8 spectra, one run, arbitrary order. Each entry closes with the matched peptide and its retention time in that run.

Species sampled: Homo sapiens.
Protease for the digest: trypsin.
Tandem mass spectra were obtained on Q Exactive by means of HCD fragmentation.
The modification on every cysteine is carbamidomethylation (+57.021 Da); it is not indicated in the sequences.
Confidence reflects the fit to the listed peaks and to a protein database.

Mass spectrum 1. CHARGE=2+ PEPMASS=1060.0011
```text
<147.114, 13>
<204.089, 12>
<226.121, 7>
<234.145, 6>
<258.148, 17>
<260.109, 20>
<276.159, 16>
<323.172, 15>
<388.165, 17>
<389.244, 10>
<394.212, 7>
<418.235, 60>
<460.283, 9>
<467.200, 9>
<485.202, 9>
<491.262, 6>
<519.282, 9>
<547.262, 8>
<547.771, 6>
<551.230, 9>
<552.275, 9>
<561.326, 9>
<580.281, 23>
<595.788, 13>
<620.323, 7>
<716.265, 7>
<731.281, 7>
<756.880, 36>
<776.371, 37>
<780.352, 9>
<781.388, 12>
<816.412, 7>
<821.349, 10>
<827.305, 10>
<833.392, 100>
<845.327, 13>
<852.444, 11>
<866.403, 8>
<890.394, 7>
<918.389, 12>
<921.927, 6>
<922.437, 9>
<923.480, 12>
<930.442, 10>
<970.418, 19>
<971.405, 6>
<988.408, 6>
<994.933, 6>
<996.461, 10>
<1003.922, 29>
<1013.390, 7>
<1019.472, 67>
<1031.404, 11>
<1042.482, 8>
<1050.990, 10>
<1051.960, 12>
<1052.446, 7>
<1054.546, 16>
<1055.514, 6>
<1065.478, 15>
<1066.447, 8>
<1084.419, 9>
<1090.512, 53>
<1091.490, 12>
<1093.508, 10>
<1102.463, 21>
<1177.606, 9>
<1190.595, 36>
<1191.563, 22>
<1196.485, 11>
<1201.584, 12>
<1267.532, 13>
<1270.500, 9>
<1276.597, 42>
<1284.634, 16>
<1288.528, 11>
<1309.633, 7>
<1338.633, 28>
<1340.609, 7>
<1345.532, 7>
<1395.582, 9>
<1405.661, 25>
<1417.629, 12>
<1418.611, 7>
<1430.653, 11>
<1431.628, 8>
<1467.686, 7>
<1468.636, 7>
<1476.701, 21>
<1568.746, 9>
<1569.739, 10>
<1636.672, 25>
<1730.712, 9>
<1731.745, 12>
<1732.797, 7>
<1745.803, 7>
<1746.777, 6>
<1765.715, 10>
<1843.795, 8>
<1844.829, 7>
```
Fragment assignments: 147.114 [y1], 276.159 [y2], 389.244 [y3], 460.283 [y4], 561.326 [y5], 852.444 [y8], 923.480 [y9], 1201.584 [y11], 1338.633 [y12], 1467.686 [y13], 1568.746 [y14], 866.403 [y15^2+], 930.442 [y16^2+], 260.109 [b2], 388.165 [b3], 551.230 [b4], 918.389 [b7], 1196.485 [b9], 1267.532 [b10], 1395.582 [b12], 1730.712 [b15], 1843.795 [b16], 258.148 [y2-H2O], 776.371 [y14-NH3^2+], 921.927 [y16-NH3^2+], 821.349 [b14-H2O^2+], 1050.990 [p-H2O^2+], 1569.739 [y14 isotope]
Proposed peptide: MQQYTEHFMAAGYTAIEK 0.99
Probable second peptide in the scan: GGPGSECAEWAWGPCTPSSK (2+, m/z 1060.96): 234.145 [y2], 485.202 [b6], 519.282 [y5], 716.265 [b8], 1345.532 [b13]
RT: 47.2 min

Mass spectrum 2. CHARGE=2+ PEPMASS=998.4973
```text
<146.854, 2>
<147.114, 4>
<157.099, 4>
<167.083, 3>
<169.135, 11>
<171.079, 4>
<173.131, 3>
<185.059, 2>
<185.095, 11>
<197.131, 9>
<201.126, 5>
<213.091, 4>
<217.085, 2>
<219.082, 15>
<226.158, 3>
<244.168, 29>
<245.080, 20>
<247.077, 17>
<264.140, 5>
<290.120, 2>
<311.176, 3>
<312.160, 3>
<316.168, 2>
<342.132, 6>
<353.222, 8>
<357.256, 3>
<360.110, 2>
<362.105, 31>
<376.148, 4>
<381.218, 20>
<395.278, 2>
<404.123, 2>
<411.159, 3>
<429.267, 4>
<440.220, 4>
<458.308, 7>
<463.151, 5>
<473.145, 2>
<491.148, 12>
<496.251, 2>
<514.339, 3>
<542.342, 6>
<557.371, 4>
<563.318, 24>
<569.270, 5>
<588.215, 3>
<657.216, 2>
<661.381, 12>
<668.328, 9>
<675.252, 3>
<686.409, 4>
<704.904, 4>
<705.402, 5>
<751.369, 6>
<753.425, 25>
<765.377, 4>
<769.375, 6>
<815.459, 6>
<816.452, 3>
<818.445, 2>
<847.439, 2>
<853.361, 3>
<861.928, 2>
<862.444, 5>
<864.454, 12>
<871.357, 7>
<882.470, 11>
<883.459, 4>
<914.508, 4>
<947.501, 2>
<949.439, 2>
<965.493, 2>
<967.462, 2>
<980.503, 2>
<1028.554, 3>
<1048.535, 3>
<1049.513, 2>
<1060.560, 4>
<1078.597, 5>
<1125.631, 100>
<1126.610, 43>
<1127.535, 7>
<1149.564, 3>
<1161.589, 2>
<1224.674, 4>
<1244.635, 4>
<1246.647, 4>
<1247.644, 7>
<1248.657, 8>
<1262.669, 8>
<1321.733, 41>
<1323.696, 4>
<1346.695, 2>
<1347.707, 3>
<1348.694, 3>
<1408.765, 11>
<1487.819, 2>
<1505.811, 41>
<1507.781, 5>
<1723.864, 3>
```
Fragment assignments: 147.114 [y1], 244.168 [y2], 357.256 [y3], 458.308 [y4], 557.371 [y5], 686.409 [y6], 815.459 [y7], 914.508 [y8], 1028.554 [y9], 1125.631 [y10], 563.318 [y10^2+], 1224.674 [y11], 1321.733 [y12], 661.381 [y12^2+], 1408.765 [y13], 704.904 [y13^2+], 1505.811 [y14], 753.425 [y14^2+], 247.077 [b2], 362.105 [b3], 491.148 [b4], 871.357 [b8], 226.158 [y2-H2O], 1487.819 [y14-H2O], 473.145 [b4-H2O], 657.216 [b6-H2O], 853.361 [b8-H2O], 219.082 [a2], 463.151 [a4], 157.099 [internal-PS-CO], 167.083 [internal-PS-H2O], 169.135 [internal-PV-CO], 173.131 [internal-VT-CO], 185.095 [internal-PS], 197.131 [internal-PV], 201.126 [internal-VT], 217.085 [internal-DE-CO], 245.080 [internal-DE], 311.176 [internal-VPN], 342.132 [internal-DEP], 381.218 [internal-PSPV], 440.220 [internal-PNVE], 668.328 [internal-PNVEEV], 705.402 [y13^2+ isotope]
Proposed peptide: DMDEPSPVPNVEEVTLPK 0.99
RT: 83.5 min

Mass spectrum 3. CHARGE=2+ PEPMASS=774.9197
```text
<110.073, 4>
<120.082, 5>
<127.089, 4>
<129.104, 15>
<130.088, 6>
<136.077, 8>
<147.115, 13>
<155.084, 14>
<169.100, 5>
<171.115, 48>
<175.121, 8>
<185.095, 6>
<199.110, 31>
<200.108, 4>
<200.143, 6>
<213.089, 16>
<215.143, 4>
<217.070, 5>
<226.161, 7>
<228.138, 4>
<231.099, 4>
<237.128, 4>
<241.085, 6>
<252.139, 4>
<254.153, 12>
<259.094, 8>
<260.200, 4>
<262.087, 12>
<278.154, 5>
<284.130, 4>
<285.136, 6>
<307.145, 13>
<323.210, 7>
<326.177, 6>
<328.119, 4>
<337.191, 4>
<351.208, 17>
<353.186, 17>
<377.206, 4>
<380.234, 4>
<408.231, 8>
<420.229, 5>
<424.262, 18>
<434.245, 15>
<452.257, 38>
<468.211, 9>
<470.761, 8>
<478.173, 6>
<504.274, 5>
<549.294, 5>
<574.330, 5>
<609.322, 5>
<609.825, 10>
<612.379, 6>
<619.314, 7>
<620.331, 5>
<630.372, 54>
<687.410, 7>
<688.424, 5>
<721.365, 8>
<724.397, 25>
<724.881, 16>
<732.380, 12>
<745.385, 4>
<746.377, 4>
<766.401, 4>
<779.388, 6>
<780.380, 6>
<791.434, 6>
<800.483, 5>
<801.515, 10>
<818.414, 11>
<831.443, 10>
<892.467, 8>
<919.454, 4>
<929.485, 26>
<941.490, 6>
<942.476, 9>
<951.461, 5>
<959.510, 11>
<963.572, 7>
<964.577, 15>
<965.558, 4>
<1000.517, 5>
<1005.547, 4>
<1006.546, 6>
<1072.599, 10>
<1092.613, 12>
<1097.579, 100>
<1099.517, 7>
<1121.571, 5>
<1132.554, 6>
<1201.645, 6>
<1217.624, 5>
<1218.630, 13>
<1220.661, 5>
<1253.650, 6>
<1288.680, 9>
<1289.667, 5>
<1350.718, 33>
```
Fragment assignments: 147.115 [y1], 307.145 [y2], 420.229 [y3], 630.372 [y5], 745.385 [y6], 929.485 [y8], 1000.517 [y9], 1097.579 [y10], 1253.650 [y12], 1350.718 [y13], 724.397 [y14^2+], 199.110 [b2], 353.186 [b4], 452.257 [b5], 549.294 [b6], 620.331 [b7], 919.454 [b10], 129.104 [y1-H2O], 130.088 [y1-NH3], 278.154 [b3-H2O], 434.245 [b5-H2O], 171.115 [a2], 766.401 [p-NH3^2+], 127.089 [internal-PG-CO], 155.084 [internal-PG], 169.100 [internal-PA], 185.095 [internal-PS], 213.089 [internal-DP], 254.153 [internal-PGV], 351.208 [internal-PPGV], 468.211 [internal-PAPSD]
Proposed peptide: TPPGVPAPSDPLLCK 0.99
RT: 55.6 min

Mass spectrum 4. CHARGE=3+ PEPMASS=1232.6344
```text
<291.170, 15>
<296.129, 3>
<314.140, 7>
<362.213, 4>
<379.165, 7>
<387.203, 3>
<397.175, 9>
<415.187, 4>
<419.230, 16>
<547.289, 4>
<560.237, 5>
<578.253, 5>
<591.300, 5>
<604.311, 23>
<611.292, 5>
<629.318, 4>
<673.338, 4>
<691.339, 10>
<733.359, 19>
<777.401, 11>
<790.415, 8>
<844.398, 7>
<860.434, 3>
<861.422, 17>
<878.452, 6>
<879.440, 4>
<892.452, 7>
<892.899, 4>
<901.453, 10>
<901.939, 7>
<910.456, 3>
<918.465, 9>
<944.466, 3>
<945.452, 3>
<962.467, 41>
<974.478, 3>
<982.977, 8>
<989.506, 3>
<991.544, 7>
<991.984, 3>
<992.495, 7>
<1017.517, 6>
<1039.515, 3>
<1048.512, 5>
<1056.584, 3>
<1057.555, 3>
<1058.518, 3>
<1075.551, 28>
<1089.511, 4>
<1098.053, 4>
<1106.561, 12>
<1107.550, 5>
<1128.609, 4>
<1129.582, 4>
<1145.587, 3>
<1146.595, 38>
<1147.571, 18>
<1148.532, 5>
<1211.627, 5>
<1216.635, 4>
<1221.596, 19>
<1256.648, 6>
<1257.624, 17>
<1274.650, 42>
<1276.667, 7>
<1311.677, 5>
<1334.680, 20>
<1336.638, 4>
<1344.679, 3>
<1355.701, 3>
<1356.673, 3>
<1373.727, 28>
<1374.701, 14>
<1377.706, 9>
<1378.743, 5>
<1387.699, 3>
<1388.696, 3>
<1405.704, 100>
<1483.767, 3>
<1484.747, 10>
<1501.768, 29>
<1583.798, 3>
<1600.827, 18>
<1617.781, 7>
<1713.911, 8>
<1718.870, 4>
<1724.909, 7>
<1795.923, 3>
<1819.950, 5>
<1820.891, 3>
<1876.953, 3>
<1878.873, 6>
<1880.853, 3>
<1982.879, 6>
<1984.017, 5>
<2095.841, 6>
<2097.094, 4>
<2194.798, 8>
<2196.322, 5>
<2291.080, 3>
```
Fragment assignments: 291.170 [y3], 362.213 [y4], 419.230 [y5], 547.289 [y6], 604.311 [y7], 733.359 [y8], 861.422 [y9], 962.467 [y10], 1075.551 [y11], 1146.595 [y12], 1274.650 [y13], 1373.727 [y14], 1501.768 [y15], 1600.827 [y16], 1713.911 [y17], 1876.953 [y18], 989.506 [y19^2+], 387.203 [b3], 591.300 [b5], 777.401 [b7], 878.452 [b8], 991.544 [b9], 1106.561 [b10], 1221.596 [b11], 611.292 [b11^2+], 1334.680 [b12], 1405.704 [b13], 1617.781 [b15], 1718.870 [b16], 910.456 [b17^2+], 991.984 [b18^2+], 1048.512 [b19^2+], 1098.053 [b20^2+], 1211.627 [b22^2+], 844.398 [y9-NH3], 944.466 [y10-H2O], 945.452 [y10-NH3], 1057.555 [y11-H2O], 1058.518 [y11-NH3], 1129.582 [y12-NH3], 1256.648 [y13-H2O], 1257.624 [y13-NH3], 629.318 [y13-NH3^2+], 1355.701 [y14-H2O], 1356.673 [y14-NH3], 1483.767 [y15-H2O], 1583.798 [y16-NH3], 1344.679 [y26-NH3^2+], 860.434 [b8-H2O], 974.478 [b9-NH3], 1089.511 [b10-NH3], 1387.699 [b13-H2O], 1388.696 [b13-NH3], 1484.747 [b14-H2O], 901.453 [b17-H2O^2+], 901.939 [b17-NH3^2+], 982.977 [b18-H2O^2+], 1039.515 [b19-H2O^2+], 296.129 [internal-PDT-H2O], 314.140 [internal-PDT], 415.187 [internal-DDLA], 578.253 [internal-PDTTY], 691.339 [internal-PDTTYL]
Proposed peptide: RTEGFSVTLDDLAPDTTYLVQVQALTQEGQGAGSK 0.99
RT: 136.8 min

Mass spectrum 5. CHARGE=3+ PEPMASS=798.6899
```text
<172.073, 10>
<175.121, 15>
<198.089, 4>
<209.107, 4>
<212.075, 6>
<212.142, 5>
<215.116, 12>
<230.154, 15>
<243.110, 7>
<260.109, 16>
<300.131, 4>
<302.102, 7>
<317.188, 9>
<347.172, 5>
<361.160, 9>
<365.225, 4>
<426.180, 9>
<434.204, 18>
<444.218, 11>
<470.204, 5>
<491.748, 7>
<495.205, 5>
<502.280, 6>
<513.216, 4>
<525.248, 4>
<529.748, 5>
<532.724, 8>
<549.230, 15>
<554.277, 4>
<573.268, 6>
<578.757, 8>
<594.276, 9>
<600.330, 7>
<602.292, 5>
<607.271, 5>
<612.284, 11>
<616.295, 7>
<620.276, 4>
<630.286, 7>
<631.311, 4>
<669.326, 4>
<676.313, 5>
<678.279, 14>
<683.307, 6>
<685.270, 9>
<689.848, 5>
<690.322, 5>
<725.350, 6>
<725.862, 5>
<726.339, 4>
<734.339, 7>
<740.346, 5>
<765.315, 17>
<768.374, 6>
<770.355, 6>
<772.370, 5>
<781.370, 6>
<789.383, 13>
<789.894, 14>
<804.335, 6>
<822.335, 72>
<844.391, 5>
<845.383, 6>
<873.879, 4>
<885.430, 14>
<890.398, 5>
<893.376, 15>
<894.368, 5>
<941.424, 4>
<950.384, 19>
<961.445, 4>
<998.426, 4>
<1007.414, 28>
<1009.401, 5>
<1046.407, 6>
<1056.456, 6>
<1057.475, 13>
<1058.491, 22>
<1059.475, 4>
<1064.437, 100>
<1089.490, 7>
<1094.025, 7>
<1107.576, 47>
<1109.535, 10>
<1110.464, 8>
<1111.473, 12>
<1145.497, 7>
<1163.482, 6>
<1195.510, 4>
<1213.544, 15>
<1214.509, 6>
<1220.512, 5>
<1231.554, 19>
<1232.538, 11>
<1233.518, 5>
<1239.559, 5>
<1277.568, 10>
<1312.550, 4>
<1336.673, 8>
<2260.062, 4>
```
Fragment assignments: 175.121 [y1], 347.172 [y3], 434.204 [y4], 549.230 [y5], 678.279 [y6], 765.315 [y7], 822.335 [y8], 893.376 [y9], 950.384 [y10], 1007.414 [y11], 1064.437 [y12], 532.724 [y12^2+], 1163.482 [y13], 1220.512 [y14], 1277.568 [y15], 172.073 [b3], 243.110 [b4], 300.131 [b5], 630.286 [b9], 845.383 [b12], 1231.554 [b18], 804.335 [y8-H2O], 495.205 [y11-H2O^2+], 1046.407 [y12-H2O], 1145.497 [y13-H2O], 873.879 [y22-H2O^2+], 426.180 [b7-H2O], 513.216 [b8-H2O], 612.284 [b9-H2O], 770.355 [b11-H2O], 941.424 [b14-H2O], 998.426 [b15-H2O], 1213.544 [b18-H2O], 215.116 [a4], 602.292 [a9]
Proposed peptide: GGGAGGSSVGTGGGGTGGVGGGAGSEDSGDR 0.99
RT: 15.9 min

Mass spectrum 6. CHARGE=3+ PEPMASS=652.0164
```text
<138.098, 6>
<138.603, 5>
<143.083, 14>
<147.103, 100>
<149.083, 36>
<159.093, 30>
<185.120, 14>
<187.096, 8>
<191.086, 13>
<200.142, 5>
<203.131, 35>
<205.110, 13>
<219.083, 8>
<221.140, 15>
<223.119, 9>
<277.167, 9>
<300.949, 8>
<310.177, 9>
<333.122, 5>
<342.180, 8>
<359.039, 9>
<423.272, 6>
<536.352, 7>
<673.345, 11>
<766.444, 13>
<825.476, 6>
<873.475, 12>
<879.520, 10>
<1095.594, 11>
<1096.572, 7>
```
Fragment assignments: 310.177 [y2], 423.272 [y3], 536.352 [y4], 766.444 [y6], 879.520 [y7], 1095.594 [y9], 219.083 [b2], 333.122 [b3], 673.345 [b6], 191.086 [a2], 342.180 [internal-NIN], 159.093 [W immonium]
Proposed peptide: SMNINLWSEITELLYK 0.99
RT: 145.5 min

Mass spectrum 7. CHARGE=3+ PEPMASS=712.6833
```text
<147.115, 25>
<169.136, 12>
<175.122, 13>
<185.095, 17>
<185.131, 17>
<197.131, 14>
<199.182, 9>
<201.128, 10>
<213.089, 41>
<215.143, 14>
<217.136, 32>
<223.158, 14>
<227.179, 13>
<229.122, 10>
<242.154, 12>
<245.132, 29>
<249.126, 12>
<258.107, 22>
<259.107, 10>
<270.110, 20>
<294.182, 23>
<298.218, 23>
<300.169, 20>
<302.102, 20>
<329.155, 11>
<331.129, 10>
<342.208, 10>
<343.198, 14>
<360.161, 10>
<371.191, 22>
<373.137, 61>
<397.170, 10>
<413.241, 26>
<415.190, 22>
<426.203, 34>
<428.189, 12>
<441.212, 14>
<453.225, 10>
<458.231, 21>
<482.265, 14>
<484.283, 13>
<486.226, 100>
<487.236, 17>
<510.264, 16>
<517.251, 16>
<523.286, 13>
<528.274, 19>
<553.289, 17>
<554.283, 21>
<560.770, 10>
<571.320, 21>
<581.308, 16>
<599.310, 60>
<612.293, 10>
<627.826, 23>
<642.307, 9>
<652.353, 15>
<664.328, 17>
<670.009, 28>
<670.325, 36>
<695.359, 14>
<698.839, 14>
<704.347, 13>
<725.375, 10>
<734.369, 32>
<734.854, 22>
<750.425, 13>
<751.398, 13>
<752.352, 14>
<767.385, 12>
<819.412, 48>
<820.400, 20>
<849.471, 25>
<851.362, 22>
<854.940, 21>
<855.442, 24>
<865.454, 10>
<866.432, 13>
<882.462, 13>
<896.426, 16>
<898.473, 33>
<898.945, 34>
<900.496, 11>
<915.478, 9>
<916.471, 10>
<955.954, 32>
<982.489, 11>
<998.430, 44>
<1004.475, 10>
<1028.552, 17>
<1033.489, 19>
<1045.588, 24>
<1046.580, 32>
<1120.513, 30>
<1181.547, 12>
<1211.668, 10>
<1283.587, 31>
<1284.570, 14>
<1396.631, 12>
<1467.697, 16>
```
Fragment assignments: 147.115 [y1], 294.182 [y2], 197.131 [y3^2+], 553.289 [y4], 652.353 [y5], 767.385 [y6], 896.426 [y7], 1033.489 [y8], 517.251 [y8^2+], 1120.513 [y9], 560.770 [y9^2+], 1283.587 [y10], 642.307 [y10^2+], 698.839 [y11^2+], 1467.697 [y12], 734.369 [y12^2+], 819.412 [y14^2+], 854.940 [y15^2+], 955.954 [y17^2+], 1004.475 [y18^2+], 428.189 [b5], 855.442 [y15^2+ isotope]
Proposed peptide: AGPDSAGIALYSHEDVCVFK 0.99
RT: 63.9 min

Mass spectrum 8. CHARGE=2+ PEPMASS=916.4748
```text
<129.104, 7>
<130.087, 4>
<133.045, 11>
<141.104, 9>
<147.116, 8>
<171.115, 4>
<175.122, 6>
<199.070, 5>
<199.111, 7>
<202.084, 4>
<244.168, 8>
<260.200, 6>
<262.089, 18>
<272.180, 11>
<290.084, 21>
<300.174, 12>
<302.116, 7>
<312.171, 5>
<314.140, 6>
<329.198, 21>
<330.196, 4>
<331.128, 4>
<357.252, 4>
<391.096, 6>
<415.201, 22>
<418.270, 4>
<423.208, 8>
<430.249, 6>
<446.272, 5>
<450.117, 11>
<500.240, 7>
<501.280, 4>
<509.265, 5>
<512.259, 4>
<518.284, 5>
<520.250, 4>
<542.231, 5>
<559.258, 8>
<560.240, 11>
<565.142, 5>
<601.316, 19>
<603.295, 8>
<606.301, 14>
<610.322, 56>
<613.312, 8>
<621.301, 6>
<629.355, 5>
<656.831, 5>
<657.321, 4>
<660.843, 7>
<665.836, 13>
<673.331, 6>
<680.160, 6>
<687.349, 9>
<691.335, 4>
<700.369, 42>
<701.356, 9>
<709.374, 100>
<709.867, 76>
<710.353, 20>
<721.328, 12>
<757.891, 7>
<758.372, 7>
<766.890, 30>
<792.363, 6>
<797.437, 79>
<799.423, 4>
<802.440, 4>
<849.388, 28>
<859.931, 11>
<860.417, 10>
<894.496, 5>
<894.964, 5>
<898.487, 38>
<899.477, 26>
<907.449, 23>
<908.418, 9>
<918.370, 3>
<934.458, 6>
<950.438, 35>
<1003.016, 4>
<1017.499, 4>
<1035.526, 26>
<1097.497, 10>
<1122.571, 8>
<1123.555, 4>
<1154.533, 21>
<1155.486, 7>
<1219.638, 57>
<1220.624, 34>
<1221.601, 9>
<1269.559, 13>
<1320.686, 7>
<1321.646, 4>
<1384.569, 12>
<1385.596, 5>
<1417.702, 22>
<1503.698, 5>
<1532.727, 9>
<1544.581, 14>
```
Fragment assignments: 175.122 [y1], 329.198 [y3], 430.249 [y4], 501.280 [y5], 629.355 [y7], 700.369 [y8], 797.437 [y9], 898.487 [y10], 1035.526 [y11], 518.284 [y11^2+], 1122.571 [y12], 1219.638 [y13], 610.322 [y13^2+], 1320.686 [y14], 660.843 [y14^2+], 1417.702 [y15], 709.374 [y15^2+], 766.890 [y16^2+], 859.931 [y17^2+], 300.174 [b2], 415.201 [b3], 512.259 [b4], 613.312 [b5], 710.353 [b6], 934.458 [b8], 312.171 [y3-NH3], 509.265 [y11-H2O^2+], 601.316 [y13-H2O^2+], 757.891 [y16-H2O^2+], 758.372 [y16-NH3^2+], 1017.499 [b9-H2O], 657.321 [b13-H2O^2+], 272.180 [a2], 907.449 [p-H2O^2+], 171.115 [internal-PT-CO], 199.111 [internal-PT], 302.116 [internal-WD], 314.140 [internal-DPT], 423.208 [internal-TPSH]
Proposed peptide: IWDPTPSHTPAGAATPGR 0.99
RT: 22.5 min